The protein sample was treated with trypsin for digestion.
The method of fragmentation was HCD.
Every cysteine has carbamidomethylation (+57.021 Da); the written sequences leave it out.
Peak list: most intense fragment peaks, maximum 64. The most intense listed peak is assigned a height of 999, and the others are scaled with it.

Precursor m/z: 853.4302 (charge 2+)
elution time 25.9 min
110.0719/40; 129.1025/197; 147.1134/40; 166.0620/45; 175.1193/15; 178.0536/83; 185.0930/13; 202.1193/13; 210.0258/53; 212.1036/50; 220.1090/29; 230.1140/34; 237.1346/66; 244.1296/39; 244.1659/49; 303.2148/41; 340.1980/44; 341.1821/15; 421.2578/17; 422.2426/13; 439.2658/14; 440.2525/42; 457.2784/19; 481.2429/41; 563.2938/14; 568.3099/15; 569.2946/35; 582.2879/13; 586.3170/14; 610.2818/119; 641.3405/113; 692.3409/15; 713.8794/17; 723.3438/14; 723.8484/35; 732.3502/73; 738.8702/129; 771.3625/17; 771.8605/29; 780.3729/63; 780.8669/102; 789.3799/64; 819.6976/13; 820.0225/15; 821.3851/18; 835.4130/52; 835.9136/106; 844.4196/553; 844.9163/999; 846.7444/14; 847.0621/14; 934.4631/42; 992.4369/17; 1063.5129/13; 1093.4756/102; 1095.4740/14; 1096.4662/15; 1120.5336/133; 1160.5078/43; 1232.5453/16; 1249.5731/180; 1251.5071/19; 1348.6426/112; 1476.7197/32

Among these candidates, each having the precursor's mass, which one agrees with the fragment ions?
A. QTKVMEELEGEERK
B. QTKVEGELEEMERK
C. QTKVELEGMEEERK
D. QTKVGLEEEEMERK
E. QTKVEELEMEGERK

Select B (QTKVEGELEEMERK). The matched b and y ions number 10 for A, 16 for B, 13 for C, 13 for D and 12 for E.

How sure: almost certain, 99%
Interpreted peaks: 129.1025 is y_1-H2O | 147.1134 is y_1 | 202.1193 is a_2 | 212.1036 is b_2-H2O | 230.1140 is b_2 | 303.2148 is y_2 | 340.1980 is b_3-H2O | 341.1821 is b_3-NH3 | 439.2658 is b_4-H2O | 440.2525 is b_4-NH3 | 457.2784 is b_4 | 563.2938 is y_4 | 568.3099 is b_5-H2O | 569.2946 is b_5-NH3 | 586.3170 is b_5 | 692.3409 is y_5 | 738.8702 is y_12++ | 771.3625 is b_13-H2O++ | 771.8605 is b_13-NH3++ | 780.3729 is b_13++ | 821.3851 is y_6 | 844.4196 is parent-H2O++ | 844.9163 is parent-NH3++ | 934.4631 is y_7 | 1063.5129 is y_8 | 1120.5336 is y_9 | 1232.5453 is y_10-NH3 | 1249.5731 is y_10 | 1348.6426 is y_11 | 1476.7197 is y_12